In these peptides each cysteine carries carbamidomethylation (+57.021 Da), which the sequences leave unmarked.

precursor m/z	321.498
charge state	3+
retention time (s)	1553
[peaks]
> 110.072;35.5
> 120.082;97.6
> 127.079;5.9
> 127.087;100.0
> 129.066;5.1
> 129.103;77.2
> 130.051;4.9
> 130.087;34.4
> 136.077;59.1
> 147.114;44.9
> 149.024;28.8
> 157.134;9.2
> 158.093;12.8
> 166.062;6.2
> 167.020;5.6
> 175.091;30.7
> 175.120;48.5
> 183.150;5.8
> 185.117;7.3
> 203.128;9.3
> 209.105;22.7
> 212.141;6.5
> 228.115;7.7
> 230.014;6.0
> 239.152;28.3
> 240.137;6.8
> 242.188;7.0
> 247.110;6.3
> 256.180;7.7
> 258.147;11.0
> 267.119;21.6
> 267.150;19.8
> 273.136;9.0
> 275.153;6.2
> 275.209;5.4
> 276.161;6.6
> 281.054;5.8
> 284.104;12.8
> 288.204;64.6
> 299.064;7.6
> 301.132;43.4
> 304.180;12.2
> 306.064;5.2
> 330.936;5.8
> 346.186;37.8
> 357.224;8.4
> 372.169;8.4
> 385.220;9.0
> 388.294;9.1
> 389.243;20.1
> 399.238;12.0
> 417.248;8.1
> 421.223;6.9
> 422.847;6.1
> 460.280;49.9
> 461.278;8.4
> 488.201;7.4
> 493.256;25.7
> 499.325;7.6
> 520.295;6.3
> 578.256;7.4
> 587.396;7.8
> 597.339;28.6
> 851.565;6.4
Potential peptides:
  AMYHALEK (confident, 99%)
Modifications: none
Share of listed intensity explained: 33%
Bonds covered: 5 of 7
From protein: DNA (cytosine-5)-methyltransferase 3B (DNMT3B, Q9UBC3)
Position in protein: 301-308
Organism: Homo sapiens
Observed mass: 961.472 Da
Matched peaks: y(1)-H2O = 129.103 | imm Y = 136.077 | y(4) = 460.280 | y(1) = 147.114 | imm H = 110.072 | y(1)-NH3 = 130.087 | a(2) = 175.091 | y(5) = 597.339 | y(3) = 389.243 | y(2)-H2O = 258.147 | int. YHA = 372.169 | y(2) = 276.161

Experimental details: The sample comes from Homo sapiens. Proteolysis: trypsin. Fragmented by HCD.